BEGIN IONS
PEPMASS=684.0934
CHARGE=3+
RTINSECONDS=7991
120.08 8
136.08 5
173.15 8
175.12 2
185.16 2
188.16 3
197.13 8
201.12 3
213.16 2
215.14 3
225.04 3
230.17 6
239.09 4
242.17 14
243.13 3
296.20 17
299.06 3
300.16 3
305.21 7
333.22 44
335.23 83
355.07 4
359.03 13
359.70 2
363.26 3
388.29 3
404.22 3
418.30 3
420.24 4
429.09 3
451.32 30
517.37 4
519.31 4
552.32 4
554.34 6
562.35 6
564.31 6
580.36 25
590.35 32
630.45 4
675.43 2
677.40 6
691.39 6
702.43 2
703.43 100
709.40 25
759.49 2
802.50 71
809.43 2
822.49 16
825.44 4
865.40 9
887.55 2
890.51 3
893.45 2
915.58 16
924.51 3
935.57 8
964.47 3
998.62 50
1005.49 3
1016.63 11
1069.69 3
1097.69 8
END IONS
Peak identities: y1 = 451.32 | y2 = 580.36 | y3 = 709.40 | y4 = 822.49 | y5 = 935.57 | b1 = 420.24 | b2 = 519.31 | b3 = 590.35 | b4 = 703.43 | b5 = 802.50 | b6 = 915.58 | b7 = 1016.63 | y3-H2O = 691.39 | b7-H2O = 998.62 | b8-H2O = 1097.69 | a3 = 562.35 | a4 = 675.43 | int(LV-CO) = 185.16 | int(LT-H2O) = 197.13 | int(TV) = 201.12 | int(LV) = 213.16 | int(LT) = 215.14 | int(LE) = 243.13 | whole tag = 305.21
Ranked matches:
1. [+304.2071]-DVALVLTVLLEEK[+304.2071] - very high
Calculated monoisotopic mass: 2049.2582 Da | Error: +0.1 ppm | Bonds covered: 12 of 12 | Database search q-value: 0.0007 | From protein: Torsin-1A-interacting protein 1 (Tor1aip1, Q921T2) | Location: 517-529 | Organism: Mus musculus | Observed mass: 2049.258 Da | Order not fixed by the main ion series: none

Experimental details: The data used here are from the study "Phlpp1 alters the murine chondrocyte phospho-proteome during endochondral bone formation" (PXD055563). Sampled organism(s): Mus musculus. Cleaved with trypsin. Run on Orbitrap Fusion Lumos.